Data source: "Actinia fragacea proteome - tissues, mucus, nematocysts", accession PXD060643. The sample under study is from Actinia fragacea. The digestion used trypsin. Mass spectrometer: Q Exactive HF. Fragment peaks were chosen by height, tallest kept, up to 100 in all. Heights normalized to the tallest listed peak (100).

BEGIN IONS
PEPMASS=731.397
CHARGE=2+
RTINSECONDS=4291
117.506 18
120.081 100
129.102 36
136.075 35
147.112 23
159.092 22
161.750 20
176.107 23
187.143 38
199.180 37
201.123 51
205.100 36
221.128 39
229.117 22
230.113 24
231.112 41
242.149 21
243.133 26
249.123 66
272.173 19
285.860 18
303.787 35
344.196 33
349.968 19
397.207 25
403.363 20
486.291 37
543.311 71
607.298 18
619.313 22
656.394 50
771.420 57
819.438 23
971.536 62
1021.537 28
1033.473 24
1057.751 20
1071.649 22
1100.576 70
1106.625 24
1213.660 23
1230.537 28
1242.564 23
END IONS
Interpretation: FTIETVDIGPIEK (very strong, 99%)
Formula: C67H108N14O22
Matched intensity: 57%
Bonds covered: 8 of 12
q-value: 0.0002
Precursor neutral mass: 1460.779 Da
Labelled peaks: [(147.112, "y1 +K"), (486.291, "y4 +PIE"), (543.311, "y5 +G"), (656.394, "y6 +I"), (771.420, "y7 +D"), (971.536, "y9 +TV"), (1100.576, "y10 +E"), (1213.660, "y11 +I"), (249.123, "b2 +FT"), (129.102, "y1-H2O"), (231.112, "b2-H2O"), (344.196, "b3-H2O"), (221.128, "a2"), (201.123, "internal TV"), (229.117, "internal DI"), (243.133, "internal IE"), (397.207, "internal GPIE"), (120.081, "imm. F")]